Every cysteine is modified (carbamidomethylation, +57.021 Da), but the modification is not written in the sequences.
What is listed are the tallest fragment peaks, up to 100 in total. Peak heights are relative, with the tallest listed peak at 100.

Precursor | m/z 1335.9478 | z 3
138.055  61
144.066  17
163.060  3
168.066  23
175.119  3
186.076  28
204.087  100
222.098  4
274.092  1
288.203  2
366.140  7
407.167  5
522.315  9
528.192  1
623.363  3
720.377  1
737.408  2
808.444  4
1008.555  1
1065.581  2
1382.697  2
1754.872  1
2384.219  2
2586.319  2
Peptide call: no peptide assigned
Measured neutral mass: 4004.822 Da

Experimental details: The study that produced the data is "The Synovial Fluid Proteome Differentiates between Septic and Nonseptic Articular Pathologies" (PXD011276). This sample is of Equus caballus origin. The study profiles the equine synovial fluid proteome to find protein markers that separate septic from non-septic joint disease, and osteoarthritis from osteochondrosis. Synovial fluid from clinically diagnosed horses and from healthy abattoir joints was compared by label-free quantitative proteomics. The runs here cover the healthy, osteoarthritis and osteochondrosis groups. Conditions of this sample: material: synovial fluid; health: healthy; collection: post mortem, abattoir; extract: ProteoMiner low-abundance protein enrichment, on-bead tryptic digest. Proteolytic enzyme: trypsin. The measurements were made on Q Exactive.